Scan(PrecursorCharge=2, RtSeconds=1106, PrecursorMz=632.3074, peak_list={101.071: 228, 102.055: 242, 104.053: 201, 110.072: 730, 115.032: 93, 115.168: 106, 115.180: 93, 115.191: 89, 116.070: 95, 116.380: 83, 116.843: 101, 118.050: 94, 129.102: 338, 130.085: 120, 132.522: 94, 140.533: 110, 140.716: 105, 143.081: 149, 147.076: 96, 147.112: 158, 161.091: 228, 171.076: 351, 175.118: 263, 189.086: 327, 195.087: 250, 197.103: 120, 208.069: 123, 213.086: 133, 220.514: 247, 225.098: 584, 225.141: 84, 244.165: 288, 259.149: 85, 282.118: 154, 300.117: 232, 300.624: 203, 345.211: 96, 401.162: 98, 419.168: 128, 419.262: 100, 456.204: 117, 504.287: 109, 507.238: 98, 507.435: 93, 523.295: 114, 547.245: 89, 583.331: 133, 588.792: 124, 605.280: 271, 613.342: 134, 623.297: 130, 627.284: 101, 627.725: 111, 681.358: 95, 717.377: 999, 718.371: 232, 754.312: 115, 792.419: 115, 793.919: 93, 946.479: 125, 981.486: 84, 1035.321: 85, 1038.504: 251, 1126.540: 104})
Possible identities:
1. STETQPSSTTPK, probability 0.99
Chemical formula: C51H86N14O23
Calculated mass: 1262.5990 Da
Precursor error: +1.0 ppm
Cleavages seen: 7 of 11
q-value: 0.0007
Source protein: Cilia- and flagella-associated protein 97 (CFAP97, Q9P2B7)
Location: 229-240
Protein's organism: Homo sapiens
Order taken from the database: T4-Q5, P6-T9
Annotated peaks: 147.112 (y1) | 244.165 (y2) | 345.211 (y3) | 717.377 (y7) | 946.479 (y9) | 588.792 (y11^2) | 189.086 (b2) | 129.102 (y1-H2O) | 130.085 (y1-NH3) | 171.076 (b2-H2O) | 300.117 (b3-H2O) | 401.162 (b4-H2O) | 161.091 (a2) | 623.297 (parent-H2O^2) | 456.204 (int ETQP) | 101.071 (Imm-Q) | 102.055 (Imm-E)

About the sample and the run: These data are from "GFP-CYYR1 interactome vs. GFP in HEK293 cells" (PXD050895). Sample: Homo sapiens. Experimental condition: strain: HEK293; material: cell lysate; extract: GFP-Trap affinity pull-down. Digestion enzyme: trypsin. The measurements used Q Exactive HF-X as the mass spectrometer and HCD for fragmentation.